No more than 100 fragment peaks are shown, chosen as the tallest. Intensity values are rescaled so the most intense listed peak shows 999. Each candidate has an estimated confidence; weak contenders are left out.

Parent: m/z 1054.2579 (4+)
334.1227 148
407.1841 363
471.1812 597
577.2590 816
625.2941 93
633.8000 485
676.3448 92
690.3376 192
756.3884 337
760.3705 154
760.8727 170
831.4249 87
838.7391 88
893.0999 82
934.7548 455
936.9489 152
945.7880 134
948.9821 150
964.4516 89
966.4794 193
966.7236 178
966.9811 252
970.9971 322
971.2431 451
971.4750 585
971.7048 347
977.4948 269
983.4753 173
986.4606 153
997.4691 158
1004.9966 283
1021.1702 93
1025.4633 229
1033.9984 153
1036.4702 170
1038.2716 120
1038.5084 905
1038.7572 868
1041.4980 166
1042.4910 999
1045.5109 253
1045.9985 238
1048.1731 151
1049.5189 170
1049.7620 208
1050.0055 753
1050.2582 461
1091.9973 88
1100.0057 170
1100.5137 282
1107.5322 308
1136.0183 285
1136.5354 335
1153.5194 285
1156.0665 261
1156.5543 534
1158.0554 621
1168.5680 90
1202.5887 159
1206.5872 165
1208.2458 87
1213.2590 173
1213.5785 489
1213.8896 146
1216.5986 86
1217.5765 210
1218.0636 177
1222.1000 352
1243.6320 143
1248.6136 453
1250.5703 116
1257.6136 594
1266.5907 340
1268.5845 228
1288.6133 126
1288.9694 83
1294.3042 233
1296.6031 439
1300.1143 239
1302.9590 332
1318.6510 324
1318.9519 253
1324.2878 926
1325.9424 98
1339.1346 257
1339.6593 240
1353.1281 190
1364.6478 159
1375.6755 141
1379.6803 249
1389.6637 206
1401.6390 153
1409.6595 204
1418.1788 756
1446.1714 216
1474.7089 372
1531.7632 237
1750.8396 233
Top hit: WM(ox)HPSQELQIIGTYAQTEMGHGTHLRGLETTATYDPK, 0.90
Modified residues: oxidation on M2
Molecular formula: C184H281N51O59S2
Calculated monoisotopic mass: 4212.9997 Da
Source protein: Peroxisomal acyl-coenzyme A oxidase 1 (Acox1, Q9R0H0)
Residues: 123-159
Peak identities: 334.1227 b_2 | 407.1841 b_3-CH4SO | 471.1812 b_3 | 577.2590 b_9 2+ | 625.2941 b_10-NH3 2+ | 633.8000 b_10 2+ | 676.3448 y_12 2+ | 690.3376 b_11 2+ | 760.3705 b_13-H2O 2+ | 760.8727 b_13-NH3 2+ | 838.7391 y_23 3+ | 893.0999 y_24 3+ | 945.7880 y_26 3+ | 948.9821 y_17 2+ | 977.4948 y_18 2+ | 983.4753 y_27 3+ | 1021.1702 y_28 3+ | 1025.4633 b_8 | 1033.9984 y_19-H2O 2+ | 1049.7620 precursor-H2O 4+ | 1050.0055 precursor-NH3 4+ | 1050.2582 precursor-NH3 4+ iso1 | 1107.5322 y_20 2+ | 1153.5194 b_9 | 1158.0554 y_21 2+ | 1202.5887 b_10-CH4SO | 1213.5785 y_22-NH3 2+ | 1222.1000 y_22 2+ | 1248.6136 y_34 3+ | 1257.6136 y_23 2+ | 1266.5907 b_10 | 1294.3042 y_35 3+ | 1324.2878 b_35 3+ | 1339.1346 y_24 2+ | 1379.6803 b_11 | 1389.6637 y_25 2+ | 1409.6595 y_26-NH3 2+ | 1418.1788 y_26 2+ | 1474.7089 y_27 2+

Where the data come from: Species of origin: Mus musculus. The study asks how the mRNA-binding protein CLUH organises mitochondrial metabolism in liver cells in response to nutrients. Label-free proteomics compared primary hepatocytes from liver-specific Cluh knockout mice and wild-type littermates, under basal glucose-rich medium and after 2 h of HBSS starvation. Sample conditions: material: primary hepatocytes; genotype: liver-specific Cluh knockout. The digest was prepared with trypsin. Which instrument and fragmentation? Q Exactive and HCD.